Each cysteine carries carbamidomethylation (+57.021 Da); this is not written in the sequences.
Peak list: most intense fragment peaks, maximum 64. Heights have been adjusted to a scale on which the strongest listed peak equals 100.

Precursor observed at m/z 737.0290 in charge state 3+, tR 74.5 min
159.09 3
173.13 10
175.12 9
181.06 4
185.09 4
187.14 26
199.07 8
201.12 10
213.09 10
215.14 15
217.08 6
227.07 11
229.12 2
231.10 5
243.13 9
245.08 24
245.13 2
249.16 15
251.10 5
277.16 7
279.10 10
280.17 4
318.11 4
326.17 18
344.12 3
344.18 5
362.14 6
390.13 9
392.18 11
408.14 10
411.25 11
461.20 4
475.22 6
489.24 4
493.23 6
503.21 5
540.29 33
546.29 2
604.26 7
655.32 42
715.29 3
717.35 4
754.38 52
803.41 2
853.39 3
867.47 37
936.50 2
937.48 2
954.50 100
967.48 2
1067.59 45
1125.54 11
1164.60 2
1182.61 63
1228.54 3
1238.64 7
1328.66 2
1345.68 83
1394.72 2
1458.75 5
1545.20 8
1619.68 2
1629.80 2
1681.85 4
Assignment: EDYLETIYDLSLVDEHVR 0.99
PTMs: none
Calculated monoisotopic mass: 2208.0586 Da
Precursor error: +3.0 ppm
Share of listed intensity explained: 86%
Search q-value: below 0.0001
Neutral mass: 2208.065 Da
Labelled peaks: int LS-CO (173.13) | y1 (175.12) | int TI-CO (187.14) | int LS (201.12) | int ET-H2O (213.09) | int TI (215.14) | a2 (217.08) | b2-H2O (227.07) | int DL (229.12) | int ET (231.10) | int LE (243.13) | b2 (245.08) | int YL-CO (249.16) | int DY-CO (251.10) | int YL (277.16) | int DY (279.10) | int LET-H2O (326.17) | int LET (344.18) | b3-H2O (390.13) | int DYL (392.18) | b3 (408.14) | y3 (411.25) | int TIYD (493.23) | b4-H2O (503.21) | y4 (540.29) | y5 (655.32) | y6 (754.38) | y7 (867.47) | y8-H2O (936.50) | y8-NH3 (937.48) | y8 (954.50) | y9 (1067.59) | y10-H2O (1164.60) | y10 (1182.61) | y11 (1345.68) | y12 (1458.75)

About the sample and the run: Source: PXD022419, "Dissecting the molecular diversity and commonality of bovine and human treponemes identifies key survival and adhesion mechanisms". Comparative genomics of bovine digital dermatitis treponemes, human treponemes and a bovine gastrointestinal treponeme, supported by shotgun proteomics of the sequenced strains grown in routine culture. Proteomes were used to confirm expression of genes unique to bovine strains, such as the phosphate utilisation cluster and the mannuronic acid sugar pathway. Conditions of this sample: organism: Treponema phagedenis; material: cell pellet. The proteins had been digested by trypsin. Spectrometer: Q Exactive.